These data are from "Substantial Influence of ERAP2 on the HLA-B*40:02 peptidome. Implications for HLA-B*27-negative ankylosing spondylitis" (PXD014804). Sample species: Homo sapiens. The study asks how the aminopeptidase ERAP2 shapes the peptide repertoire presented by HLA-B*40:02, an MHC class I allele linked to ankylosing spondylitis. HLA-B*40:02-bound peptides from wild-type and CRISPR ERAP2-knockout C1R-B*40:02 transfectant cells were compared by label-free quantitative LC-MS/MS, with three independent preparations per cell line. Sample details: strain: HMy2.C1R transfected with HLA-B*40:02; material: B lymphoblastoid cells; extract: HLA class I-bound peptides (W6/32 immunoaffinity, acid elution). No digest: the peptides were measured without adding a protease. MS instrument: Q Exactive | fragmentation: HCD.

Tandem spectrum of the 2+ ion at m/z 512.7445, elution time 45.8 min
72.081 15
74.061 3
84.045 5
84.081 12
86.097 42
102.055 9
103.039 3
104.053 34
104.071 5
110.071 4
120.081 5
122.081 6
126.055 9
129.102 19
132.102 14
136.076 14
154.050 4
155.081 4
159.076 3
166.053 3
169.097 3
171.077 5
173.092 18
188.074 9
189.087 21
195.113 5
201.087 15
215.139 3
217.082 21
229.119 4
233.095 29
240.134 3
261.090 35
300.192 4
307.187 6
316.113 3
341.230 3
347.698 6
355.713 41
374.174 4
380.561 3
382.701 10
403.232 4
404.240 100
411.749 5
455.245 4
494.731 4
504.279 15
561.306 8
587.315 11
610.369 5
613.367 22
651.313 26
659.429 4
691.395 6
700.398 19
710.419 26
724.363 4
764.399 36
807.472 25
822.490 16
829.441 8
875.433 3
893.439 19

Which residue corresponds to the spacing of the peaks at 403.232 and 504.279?
The two peaks differ by 101.047; this matches threonine (T), residue mass 101.048.

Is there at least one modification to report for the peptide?
Yes. Modification list: oxidation on M4.

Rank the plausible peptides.
  MEIM[Oxidation]TREV (near certain)

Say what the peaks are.
72.081 -> imm(V); 74.061 -> imm(T); 84.045 -> imm(E-H2O); 86.097 -> imm(L/I); 102.055 -> imm(E); 104.053 -> imm(M); 229.119 -> y2-H2O; 233.095 -> a2; 261.090 -> b2; 374.174 -> b3; 382.701 -> y6^2+; 403.232 -> y3; 504.279 -> y4; 587.315 -> y5-CH4SO; 651.313 -> y5; 700.398 -> y6-CH4SO; 764.399 -> y6; 829.441 -> y7-CH4SO; 875.433 -> y7-H2O; 893.439 -> y7

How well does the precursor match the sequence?
Calculation gives m/z 512.7437, hence an error of +1.5 ppm.

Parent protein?
Small ribosomal subunit protein eS1 (RPS3A, P61247), residues 169 to 176.